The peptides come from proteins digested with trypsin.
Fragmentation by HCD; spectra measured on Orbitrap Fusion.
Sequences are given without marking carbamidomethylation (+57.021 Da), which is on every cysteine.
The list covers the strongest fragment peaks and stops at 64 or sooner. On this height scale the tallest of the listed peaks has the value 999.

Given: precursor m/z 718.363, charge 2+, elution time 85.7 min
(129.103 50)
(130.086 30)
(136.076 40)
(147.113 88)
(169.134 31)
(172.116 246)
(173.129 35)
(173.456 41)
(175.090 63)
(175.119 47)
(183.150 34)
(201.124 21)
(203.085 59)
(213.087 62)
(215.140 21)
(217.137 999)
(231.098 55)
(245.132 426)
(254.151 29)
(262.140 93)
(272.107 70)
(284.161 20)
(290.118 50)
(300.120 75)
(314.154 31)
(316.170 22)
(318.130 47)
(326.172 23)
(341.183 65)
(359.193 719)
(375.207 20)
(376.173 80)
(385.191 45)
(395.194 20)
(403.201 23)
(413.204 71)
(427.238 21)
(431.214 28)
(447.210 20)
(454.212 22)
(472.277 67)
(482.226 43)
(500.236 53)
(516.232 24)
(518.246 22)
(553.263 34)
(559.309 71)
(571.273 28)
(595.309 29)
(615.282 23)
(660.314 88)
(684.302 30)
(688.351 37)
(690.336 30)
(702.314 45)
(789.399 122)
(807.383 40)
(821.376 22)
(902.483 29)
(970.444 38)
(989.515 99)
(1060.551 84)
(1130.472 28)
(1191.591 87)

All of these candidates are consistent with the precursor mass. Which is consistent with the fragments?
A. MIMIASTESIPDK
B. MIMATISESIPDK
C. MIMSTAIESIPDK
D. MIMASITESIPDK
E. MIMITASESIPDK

Best fit: D

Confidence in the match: secure, 99%
Labelled peaks:
mz,ion
147.11,y1
262.14,y2
359.19,y3
472.28,y4
559.31,y5
688.35,y6
789.40,y7
902.48,y8
989.52,y9
1060.55,y10
1191.59,y11
245.13,b2
376.17,b3
447.21,b4
129.10,y1-H2O
130.09,y1-NH3
341.18,y3-H2O
516.23,b5-H2O
217.14,a2
173.13,int(SI-CO)
175.09,int(MA-CO)
201.12,int(SI)
203.09,int(MA)
213.09,int(PD)
215.14,int(IT)
231.10,int(TE)
272.11,int(MAS-H2O)
290.12,int(MAS)
300.12,int(TES-H2O)
316.17,int(IMA)
318.13,int(TES)
326.17,int(IPD)
403.20,int(IMAS)
413.20,int(SIPD)
431.21,int(SITE)